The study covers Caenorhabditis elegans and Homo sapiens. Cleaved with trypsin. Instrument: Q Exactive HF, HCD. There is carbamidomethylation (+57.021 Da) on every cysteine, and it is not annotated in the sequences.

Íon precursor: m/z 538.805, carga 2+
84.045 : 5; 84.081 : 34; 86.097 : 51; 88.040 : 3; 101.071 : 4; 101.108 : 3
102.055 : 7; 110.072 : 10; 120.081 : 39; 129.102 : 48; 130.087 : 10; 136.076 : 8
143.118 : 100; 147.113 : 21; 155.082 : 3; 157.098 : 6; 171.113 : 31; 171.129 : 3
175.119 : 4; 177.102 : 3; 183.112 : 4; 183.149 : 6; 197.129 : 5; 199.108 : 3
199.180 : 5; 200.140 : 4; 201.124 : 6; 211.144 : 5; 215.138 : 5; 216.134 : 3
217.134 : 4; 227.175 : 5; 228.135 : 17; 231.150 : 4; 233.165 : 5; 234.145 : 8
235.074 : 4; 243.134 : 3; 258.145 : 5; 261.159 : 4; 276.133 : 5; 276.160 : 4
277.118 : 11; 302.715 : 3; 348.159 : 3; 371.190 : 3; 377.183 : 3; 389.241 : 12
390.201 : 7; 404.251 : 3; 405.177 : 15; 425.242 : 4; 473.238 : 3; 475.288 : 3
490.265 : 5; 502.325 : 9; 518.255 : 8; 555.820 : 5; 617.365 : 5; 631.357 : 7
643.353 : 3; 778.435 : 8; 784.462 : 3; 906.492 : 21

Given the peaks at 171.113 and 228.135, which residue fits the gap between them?
The spacing comes out at 57.022. That corresponds to glycine (G), residue mass 57.021.

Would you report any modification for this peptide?
No, there is none to report.

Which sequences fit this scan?
- AVGAFEILEK: 99%

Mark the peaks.
84.045: Imm-E-H2O
84.081: Imm-K-NH3
86.097: Imm-L/I
101.108: Imm-K
102.055: Imm-E
120.081: Imm-F
129.102: y1-H2O+
130.087: y1-NH3+
143.118: a2+
147.113: y1+
157.098: internal VG
171.113: b2+
199.180: internal IL-CO
200.140: a3+
215.138: internal EI-CO
227.175: internal IL
228.135: b3+
243.134: internal EI
258.145: y2-H2O+
276.133: internal GAF
276.160: y2+
277.118: internal FE
348.159: internal AFE
389.241: y3+
390.201: internal FEI
405.177: internal GAFE
425.242: y7++
502.325: y4+
631.357: y5+
778.435: y6+
906.492: y8+

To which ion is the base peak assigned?
Assignment for m/z 143.118: a2+, i.e. the first 2 residues (AV), charge 1+, minus CO.

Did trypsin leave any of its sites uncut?
No site was missed.

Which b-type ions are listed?
b2 and b3.